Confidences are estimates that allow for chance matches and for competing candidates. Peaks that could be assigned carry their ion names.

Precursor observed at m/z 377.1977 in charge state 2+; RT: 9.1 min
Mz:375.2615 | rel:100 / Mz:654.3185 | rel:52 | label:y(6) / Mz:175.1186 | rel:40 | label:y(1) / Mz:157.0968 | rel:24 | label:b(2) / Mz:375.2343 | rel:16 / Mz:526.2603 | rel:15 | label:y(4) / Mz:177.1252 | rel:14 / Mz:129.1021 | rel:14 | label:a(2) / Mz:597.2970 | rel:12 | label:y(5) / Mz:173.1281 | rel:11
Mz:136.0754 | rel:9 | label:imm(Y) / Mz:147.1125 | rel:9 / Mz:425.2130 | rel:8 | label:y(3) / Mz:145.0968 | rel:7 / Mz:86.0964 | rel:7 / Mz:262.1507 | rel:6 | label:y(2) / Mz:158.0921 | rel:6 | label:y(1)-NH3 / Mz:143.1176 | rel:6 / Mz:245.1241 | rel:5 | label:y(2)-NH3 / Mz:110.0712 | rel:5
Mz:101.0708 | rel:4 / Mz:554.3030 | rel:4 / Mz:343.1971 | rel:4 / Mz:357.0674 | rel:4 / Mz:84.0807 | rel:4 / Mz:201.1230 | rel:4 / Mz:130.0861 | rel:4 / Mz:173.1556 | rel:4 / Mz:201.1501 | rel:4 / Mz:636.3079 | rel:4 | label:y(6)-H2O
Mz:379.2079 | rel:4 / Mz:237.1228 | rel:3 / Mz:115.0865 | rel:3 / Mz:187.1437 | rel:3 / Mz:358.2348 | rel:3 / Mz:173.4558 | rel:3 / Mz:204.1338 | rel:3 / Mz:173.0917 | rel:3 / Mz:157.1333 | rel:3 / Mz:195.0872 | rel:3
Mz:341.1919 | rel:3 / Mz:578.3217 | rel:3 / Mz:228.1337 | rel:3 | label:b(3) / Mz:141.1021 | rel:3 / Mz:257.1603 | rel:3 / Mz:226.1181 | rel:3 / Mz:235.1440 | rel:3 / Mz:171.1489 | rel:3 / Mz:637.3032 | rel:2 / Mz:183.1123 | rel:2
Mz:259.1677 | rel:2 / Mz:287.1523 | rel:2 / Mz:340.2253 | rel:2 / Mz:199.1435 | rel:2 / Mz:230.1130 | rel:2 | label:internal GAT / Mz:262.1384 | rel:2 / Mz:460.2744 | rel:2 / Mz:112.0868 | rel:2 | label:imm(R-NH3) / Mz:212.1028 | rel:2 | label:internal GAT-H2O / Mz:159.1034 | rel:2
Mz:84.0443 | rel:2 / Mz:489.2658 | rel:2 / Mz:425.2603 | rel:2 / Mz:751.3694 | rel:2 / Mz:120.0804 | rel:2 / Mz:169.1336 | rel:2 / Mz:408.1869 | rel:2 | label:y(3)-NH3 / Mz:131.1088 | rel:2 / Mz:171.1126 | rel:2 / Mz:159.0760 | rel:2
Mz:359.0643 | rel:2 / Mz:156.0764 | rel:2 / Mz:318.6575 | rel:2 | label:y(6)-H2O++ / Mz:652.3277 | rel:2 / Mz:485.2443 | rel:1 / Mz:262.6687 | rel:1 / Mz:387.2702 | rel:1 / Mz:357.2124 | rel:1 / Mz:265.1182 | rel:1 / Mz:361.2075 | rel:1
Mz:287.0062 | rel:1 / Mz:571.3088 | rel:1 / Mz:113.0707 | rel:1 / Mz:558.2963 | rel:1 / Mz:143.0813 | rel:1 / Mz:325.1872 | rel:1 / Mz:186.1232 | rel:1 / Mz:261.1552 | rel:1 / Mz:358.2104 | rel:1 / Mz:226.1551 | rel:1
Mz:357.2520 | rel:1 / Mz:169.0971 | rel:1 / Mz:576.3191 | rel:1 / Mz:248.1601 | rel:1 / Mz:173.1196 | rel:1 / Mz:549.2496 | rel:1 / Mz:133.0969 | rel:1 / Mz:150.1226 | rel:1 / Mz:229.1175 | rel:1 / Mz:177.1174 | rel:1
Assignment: VGATYSR
Match probability: 99%
Modified residues: none | Chemical formula: C32H52N10O11 | Calculated mass: 752.3817 Da | Precursor error: -1.1 ppm | Backbone bonds with an ion: 6 of 6 | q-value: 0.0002 | Protein: DNA-directed RNA polymerase subunit beta' (rpoC, P0A8T8) | Position in protein: 1298-1304 | Organism: Escherichia coli | Order taken from the database: none

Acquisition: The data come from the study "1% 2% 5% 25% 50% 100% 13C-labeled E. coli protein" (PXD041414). The sample is from Escherichia coli. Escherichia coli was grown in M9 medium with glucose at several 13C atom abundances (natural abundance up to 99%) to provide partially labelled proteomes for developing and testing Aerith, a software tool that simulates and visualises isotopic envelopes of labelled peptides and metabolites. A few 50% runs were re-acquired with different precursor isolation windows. Sample conditions: material: cells; medium: M9 minimal medium with glucose; extract: TCA-acetone protein extract, FASP tryptic digest; treatment: 13C-glucose labelling; dose: 5% 13C atom abundance. Cleavage enzyme: trypsin. Spectra from Orbitrap Fusion, fragmentation method HCD.